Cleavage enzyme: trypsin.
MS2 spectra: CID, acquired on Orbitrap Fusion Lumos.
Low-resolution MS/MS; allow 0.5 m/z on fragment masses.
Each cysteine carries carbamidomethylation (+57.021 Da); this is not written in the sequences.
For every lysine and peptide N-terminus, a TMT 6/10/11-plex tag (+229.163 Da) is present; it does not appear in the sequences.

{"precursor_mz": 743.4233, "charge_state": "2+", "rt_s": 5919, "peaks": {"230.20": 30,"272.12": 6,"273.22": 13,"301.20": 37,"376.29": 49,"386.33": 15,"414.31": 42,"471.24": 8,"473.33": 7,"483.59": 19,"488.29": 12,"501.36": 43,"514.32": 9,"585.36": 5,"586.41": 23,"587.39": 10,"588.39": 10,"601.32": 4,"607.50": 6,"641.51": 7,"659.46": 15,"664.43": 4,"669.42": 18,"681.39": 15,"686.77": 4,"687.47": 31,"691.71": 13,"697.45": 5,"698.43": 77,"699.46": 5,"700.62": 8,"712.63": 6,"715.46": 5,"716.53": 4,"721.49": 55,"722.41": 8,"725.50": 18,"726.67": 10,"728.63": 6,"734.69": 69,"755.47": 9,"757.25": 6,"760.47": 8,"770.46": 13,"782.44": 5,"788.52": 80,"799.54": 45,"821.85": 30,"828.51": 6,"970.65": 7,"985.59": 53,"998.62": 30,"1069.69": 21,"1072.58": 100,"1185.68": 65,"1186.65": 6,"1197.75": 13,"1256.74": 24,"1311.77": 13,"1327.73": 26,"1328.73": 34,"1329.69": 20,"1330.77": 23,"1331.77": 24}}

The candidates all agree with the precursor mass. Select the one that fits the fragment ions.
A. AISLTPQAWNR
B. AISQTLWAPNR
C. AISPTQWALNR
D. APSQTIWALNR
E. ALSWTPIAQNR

(E)
b and y ions matched: 10 for A, 9 for B, 11 for C, 8 for D and 16 for E.

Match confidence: 99%
Peaks accounted for: y2-17 = 272.12 | a1 = 273.22 | b1 or y5^2 = 301.20 | a2 = 386.33 | b2 = 414.31 | y4-17 = 471.24 | a3 = 473.33 | y4 = 488.29 | b3 = 501.36 | y5 = 601.32 | a4 = 659.46 | b4-18 = 669.42 | y6-17 = 681.39 | b4 = 687.47 | y6 = 698.43 | y6 iso1 = 699.46 | prec-18^2 = 734.69 | a5 = 760.47 | b5-18 = 770.46 | y7-17 = 782.44 | b5 = 788.52 | y7 = 799.54 | a7 = 970.65 | y8 = 985.59 | b7 = 998.62 | b8 = 1069.69 | y9 = 1072.58 | y10 = 1185.68 | y10 iso1 = 1186.65 | b9 = 1197.75 | b10 = 1311.77